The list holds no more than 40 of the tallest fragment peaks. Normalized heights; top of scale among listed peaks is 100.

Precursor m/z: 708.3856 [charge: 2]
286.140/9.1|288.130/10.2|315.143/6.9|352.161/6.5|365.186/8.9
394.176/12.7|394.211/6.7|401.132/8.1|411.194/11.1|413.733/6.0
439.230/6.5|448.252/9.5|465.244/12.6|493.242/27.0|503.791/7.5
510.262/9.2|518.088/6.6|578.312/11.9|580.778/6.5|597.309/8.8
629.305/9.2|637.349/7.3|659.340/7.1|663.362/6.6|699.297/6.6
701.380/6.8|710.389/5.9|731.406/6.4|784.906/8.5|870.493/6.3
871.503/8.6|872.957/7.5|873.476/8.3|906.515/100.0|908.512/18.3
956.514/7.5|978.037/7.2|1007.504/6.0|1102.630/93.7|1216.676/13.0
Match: AAGNPVPVITWYK - 0.99
Modifications: none
Molecular formula: C68H102N16O17
Calculated mass: 1414.7609 Da
Mass error: -3.0 ppm
Bond coverage: 7 of 12
Protein's organism: Homo sapiens
Measured neutral mass: 1414.757 Da
Residues whose order the peaks leave open: P7-V8, T10-K13
Interpreted peaks: b_5-NH3 = 394.176; b_5 = 411.194; b_6-NH3 = 493.242; b_6 = 510.262; y_4 = 597.309; y_11(2+) = 637.349; y_5 = 710.389; y_7 = 906.515; y_9 = 1102.630; y_10 = 1216.676

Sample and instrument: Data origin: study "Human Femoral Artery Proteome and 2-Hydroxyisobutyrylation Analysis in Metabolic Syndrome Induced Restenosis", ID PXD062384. Taxonomy: Homo sapiens. Peptides were produced with trypsin as the protease. Source instrument: timsTOF Pro. Multiply charged fragments may be listed at their singly charged m/z, since the data were charge-deconvoluted.